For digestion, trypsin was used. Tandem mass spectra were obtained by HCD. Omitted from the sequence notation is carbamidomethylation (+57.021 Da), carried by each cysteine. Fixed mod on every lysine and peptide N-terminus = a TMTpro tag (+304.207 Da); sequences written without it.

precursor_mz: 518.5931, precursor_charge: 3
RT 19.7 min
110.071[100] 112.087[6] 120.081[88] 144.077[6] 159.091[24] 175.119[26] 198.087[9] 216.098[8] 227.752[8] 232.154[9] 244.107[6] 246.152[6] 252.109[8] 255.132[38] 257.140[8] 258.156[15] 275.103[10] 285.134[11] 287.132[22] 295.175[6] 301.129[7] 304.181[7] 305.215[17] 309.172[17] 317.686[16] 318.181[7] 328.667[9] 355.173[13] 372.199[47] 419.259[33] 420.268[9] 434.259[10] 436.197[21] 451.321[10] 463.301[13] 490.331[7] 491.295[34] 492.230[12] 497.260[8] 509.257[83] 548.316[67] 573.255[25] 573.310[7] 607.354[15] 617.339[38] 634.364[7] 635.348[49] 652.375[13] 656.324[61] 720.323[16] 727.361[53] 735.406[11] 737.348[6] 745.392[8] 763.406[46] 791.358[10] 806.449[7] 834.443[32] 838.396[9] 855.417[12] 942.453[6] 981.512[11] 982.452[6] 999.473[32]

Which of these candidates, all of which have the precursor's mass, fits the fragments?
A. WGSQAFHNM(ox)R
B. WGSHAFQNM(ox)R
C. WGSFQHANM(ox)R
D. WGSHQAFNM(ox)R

A. A count of matched b and y ions gives 12 for A, 5 for B, 5 for C and 5 for D.

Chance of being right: 99%
Peak assignments:
175.119: y1
436.197: y3
573.255: y4
287.132: y4++
720.323: y5
791.358: y6
491.295: b1
548.316: b2
635.348: b3
763.406: b4
834.443: b5
981.512: b6
258.156: y2-CH4SO
372.199: y3-CH4SO
509.257: y4-CH4SO
255.132: y4-CH4SO++
656.324: y5-CH4SO
727.361: y6-CH4SO
855.417: y7-CH4SO
942.453: y8-CH4SO
999.473: y9-CH4SO
617.339: b3-H2O
745.392: b4-H2O
463.301: a1
607.354: a3
735.406: a4
806.449: a5
497.260: precursor-CH4SO+++
198.087: internal SQ-H2O
216.098: internal SQ
252.109: internal HN
257.140: internal FH-CO
285.134: internal FH
110.071: imm H
112.087: imm R-NH3
120.081: imm F
159.091: imm W
305.215: cleaved tag